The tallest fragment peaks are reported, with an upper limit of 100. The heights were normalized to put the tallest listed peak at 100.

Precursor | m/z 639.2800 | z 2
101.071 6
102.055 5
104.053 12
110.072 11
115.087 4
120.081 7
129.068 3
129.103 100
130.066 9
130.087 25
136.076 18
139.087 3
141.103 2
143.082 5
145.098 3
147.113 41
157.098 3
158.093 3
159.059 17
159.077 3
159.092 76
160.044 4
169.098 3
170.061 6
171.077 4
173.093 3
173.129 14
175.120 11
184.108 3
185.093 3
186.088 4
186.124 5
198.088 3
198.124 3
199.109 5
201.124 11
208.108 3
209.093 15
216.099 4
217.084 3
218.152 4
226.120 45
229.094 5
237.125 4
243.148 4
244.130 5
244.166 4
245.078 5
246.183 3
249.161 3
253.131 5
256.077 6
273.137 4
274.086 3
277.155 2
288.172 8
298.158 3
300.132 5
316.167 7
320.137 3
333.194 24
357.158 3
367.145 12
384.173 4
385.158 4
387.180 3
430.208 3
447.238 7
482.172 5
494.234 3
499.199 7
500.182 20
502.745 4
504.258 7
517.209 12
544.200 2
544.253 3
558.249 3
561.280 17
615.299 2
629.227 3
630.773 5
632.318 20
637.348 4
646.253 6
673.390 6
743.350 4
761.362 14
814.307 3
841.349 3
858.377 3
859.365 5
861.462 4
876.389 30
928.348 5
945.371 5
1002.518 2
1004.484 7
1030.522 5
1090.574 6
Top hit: [+27.9949]-MNKDEAGGNWK - high, 90%
Modifications: formylation on the N-terminus
Formula: C53H80N16O19S
Calculated monoisotopic mass: 1276.5506 Da
Matched intensity: 62%
Bonds covered: 10 of 10
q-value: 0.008
Measured neutral mass: 1276.545 Da
Peaks accounted for:
101.071 int(AG-CO)
102.055 Imm-E
104.053 Imm-M
129.068 int(AG)
129.103 y1-H2O
130.087 y1-NH3
147.113 y1
159.092 Imm-W
160.044 b1
186.088 int(AGG)
217.084 int(DE-CO)
229.094 int(GGN)
243.148 int(NK)
244.130 int(KD)
245.078 int(DE)
256.077 b2-H2O
274.086 b2
300.132 int(AGGN)
316.167 y2-NH3
333.194 y2
384.173 b3-H2O
385.158 b3-NH3
430.208 y3-NH3
447.238 y3
494.234 y9-NH3++
499.199 b4-H2O
500.182 b4-NH3
502.745 y9++
504.258 y4
517.209 b4
544.253 y5-NH3
561.280 y5
629.227 b5-NH3
630.773 prec-NH3++
632.318 y6
646.253 b5
743.350 y7-H2O
761.362 y7
814.307 b8-NH3
858.377 y8-H2O
859.365 y8-NH3
876.389 y8
928.348 b9-NH3
945.371 b9
1004.484 y9

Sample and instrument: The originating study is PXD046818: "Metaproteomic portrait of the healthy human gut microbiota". Re-analysis of ten public label-free fecal metaproteomics datasets from healthy adults across several countries, aiming to define core and variable gut microbial functions and taxon contributions to metabolic pathways. Results are rank-based or averaged across datasets because preparation and analytical methods differ. The sample: organism: human gut metagenome; material: feces; clinical group: healthy. Proteolysis: trypsin. Instrument: orbitrap; fragmentation: HCD.